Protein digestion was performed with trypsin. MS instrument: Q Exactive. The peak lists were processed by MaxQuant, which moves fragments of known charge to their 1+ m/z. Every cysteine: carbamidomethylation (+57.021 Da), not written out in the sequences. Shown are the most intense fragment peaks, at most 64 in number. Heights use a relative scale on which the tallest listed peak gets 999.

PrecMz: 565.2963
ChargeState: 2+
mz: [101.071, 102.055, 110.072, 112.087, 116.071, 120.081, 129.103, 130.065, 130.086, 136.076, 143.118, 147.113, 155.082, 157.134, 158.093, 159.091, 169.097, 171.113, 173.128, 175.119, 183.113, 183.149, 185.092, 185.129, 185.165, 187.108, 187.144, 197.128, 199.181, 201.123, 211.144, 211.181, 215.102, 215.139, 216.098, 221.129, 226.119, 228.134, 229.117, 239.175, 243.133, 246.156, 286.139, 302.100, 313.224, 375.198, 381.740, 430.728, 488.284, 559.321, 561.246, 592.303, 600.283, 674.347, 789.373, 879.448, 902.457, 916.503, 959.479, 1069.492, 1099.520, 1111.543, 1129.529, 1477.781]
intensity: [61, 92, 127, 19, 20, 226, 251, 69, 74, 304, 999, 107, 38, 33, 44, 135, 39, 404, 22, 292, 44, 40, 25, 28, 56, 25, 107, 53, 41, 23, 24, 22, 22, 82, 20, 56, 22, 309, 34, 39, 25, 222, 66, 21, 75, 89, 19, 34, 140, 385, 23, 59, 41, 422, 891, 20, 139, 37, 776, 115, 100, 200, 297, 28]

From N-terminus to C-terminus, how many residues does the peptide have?
Its length is 11 residues.

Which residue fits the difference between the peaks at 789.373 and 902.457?
The match is leucine or isoleucine (L/I): gap 113.084, residue mass 113.084.

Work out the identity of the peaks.
175.119: y1, 246.156: y2, 375.198: y3, 488.284: y4, 559.321: y5, 674.347: y6, 789.373: y7, 902.457: y8, 959.479: y9, 171.113: b2, 228.134: b3, 158.093: y1-NH3, 143.118: a2, 157.134: AL-CO internal, 185.129: AL internal, 201.123: LD-CO internal, 215.139: LE-CO internal, 229.117: LD internal, 243.133: LE internal, 286.139: GLD internal, 302.100: DDA internal, 102.055: imm. E, 112.087: imm. R-NH3

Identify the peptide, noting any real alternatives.
GLGLDDALEAR [99%]

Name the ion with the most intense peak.
What appears at m/z 143.118 is a2, namely the first 2 residues (GL), charge 1+, minus CO.

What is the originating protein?
RuvB-like helicase (Tb04.29M18.640, Q583J3), residues 28 to 38.

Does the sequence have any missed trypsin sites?
Count: 0.